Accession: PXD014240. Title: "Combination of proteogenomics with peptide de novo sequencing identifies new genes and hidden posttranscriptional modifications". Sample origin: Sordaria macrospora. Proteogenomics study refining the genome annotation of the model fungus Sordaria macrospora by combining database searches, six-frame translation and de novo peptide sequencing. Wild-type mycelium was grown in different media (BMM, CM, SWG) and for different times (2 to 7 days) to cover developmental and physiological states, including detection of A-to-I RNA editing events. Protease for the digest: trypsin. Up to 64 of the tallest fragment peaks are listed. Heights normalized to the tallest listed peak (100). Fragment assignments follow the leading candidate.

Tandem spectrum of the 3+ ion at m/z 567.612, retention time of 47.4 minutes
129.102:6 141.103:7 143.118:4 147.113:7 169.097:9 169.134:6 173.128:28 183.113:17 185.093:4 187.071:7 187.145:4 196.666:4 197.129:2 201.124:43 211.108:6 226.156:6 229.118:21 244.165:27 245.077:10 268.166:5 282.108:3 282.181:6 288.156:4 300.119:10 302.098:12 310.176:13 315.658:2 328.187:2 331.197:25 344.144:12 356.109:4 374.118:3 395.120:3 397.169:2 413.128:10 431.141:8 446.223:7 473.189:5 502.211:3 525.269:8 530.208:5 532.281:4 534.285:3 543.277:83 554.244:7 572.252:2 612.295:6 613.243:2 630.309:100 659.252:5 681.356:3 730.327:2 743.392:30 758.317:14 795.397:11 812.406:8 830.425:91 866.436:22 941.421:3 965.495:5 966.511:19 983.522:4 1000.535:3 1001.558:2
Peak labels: [(147.113, "y1"), (244.165, "y2"), (331.197, "y3"), (446.223, "y4"), (543.277, "y5"), (630.309, "y6"), (315.658, "y6^2"), (743.392, "y7"), (830.425, "y8"), (1000.535, "y10"), (229.118, "b2"), (328.187, "b3"), (572.252, "b5"), (758.317, "b7"), (129.102, "y1-18"), (226.156, "y2-18"), (525.269, "y5-18"), (612.295, "y6-18"), (211.108, "b2-18"), (310.176, "b3-18"), (554.244, "b5-18"), (201.124, "a2"), (730.327, "a7"), (185.093, "internal SP"), (187.071, "internal EG"), (245.077, "internal ED"), (282.108, "internal SPD-18"), (288.156, "internal SLS"), (300.119, "internal SPD"), (302.098, "internal DEG"), (344.144, "internal VED"), (356.109, "internal EDE-18"), (374.118, "internal EDE"), (397.169, "internal PDSP"), (431.141, "internal EDEG"), (473.189, "internal VEDE")]
Possible identities:
1) EVVEDEGISLSPDSPK, probability 99%
PTMs: none; Molecular formula: C72H117N17O30; Monoisotopic mass: 1699.8152 Da; Bonds covered: 13 of 15; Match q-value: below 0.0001